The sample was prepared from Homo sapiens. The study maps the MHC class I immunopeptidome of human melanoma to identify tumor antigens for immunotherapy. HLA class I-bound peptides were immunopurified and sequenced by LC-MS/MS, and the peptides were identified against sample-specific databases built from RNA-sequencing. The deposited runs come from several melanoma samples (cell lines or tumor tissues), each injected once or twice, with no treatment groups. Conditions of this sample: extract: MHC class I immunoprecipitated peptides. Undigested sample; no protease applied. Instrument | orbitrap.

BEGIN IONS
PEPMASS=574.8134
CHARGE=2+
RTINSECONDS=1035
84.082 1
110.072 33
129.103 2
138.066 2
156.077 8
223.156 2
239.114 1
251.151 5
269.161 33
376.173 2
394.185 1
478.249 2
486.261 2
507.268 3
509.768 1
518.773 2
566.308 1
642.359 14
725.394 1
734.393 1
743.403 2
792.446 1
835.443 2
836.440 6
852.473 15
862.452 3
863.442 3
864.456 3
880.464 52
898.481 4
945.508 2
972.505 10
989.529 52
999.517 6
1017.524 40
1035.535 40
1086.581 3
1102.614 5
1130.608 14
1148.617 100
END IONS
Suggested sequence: KLREDTHHL (prob. 0.99)
Mods: none
Monoisotopic mass: 1147.6098 Da
Precursor error: +2.1 ppm
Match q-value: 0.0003
Protein: Hydroxymethylglutaryl-CoA synthase, cytoplasmic (HMGCS1, Q01581)
Neutral mass: 1147.612 Da
Residues whose order the peaks leave open: K1-R3, E4-D5
Assignments: [(269.161, "y2"), (507.268, "y4"), (376.173, "y6(2+)"), (642.359, "b5"), (743.403, "b6"), (880.464, "b7"), (1017.524, "b8"), (251.151, "y2-H2O"), (725.394, "b6-H2O"), (862.452, "b7-H2O"), (863.442, "b7-NH3"), (999.517, "b8-H2O"), (852.473, "a7"), (989.529, "a8"), (1148.617, "precursor"), (239.114, "internal-TH"), (84.082, "imm K-NH3"), (110.072, "imm H")]